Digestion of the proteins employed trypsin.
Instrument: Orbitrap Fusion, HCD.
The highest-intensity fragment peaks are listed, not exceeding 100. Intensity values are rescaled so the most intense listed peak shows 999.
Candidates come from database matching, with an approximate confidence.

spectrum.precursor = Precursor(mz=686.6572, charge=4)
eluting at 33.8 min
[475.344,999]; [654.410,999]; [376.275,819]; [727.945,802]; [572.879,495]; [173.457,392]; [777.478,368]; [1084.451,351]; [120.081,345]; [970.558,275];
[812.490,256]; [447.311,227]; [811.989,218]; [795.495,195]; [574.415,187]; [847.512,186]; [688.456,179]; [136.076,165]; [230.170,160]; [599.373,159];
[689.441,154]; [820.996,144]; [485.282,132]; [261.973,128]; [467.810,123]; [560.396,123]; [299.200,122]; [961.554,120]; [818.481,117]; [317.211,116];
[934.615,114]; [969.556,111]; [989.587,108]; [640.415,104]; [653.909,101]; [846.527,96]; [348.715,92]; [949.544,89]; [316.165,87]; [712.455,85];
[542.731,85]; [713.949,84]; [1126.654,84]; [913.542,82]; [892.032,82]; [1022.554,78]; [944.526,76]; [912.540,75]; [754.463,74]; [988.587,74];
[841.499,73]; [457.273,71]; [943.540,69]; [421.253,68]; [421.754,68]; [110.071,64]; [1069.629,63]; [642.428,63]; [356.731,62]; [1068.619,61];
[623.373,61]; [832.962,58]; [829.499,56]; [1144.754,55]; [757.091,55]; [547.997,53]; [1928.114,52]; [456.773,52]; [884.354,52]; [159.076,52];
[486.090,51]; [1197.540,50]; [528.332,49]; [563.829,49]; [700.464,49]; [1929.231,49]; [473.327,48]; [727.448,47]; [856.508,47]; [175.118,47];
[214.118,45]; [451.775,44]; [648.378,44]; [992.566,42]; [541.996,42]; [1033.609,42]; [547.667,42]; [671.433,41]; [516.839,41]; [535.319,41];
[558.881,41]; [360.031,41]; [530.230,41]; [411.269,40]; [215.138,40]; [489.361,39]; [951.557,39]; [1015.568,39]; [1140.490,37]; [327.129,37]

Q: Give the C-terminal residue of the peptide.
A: Lysine, written K.

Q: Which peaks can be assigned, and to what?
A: y(1) at 376.275, y(2) at 475.344, y(3) at 574.415, y(4) at 688.456, y(6) at 846.527, y(7) at 961.554, b(3)++ at 411.269, b(4) at 934.615, b(4)++ at 467.810, b(6) at 1144.754, b(6)++ at 572.879, b(7)++ at 654.410, b(8)++ at 727.945, b(9)++ at 777.478, b(10)++ at 820.996, b(11)++ at 856.508, b(12)++ at 892.032, b(13)++ at 949.544, y(4)-NH3 at 671.433, y(6)-NH3 at 829.499, y(7)-H2O at 943.540, y(7)-NH3 at 944.526, y(8)-NH3 at 1015.568, b(10)-H2O++ at 811.989, b(10)-NH3++ at 812.490, b(11)-H2O++ at 847.512, int. SA at 159.076, int. NV at 214.118, imm F at 120.081, imm Y at 136.076, intact tag at 230.170

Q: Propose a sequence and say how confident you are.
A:
1. [TMT6plex]-K[TMT6plex]FSLPLYFVSAADGTNVVK[TMT6plex] (secure)
Apparently also in the isolation window: [TMT6plex]-VAGALAEAGVGLEEIAK[TMT6plex]/3 at m/z 686.08, with y(2) at 447.311, b(4) at 528.332, y(3) at 560.396, y(4) at 689.441, b(6) at 712.455, y(5) at 818.481, b(7) at 841.499, b(8) at 912.540, b(9) at 969.556, y(7) at 988.587, b(10) at 1068.619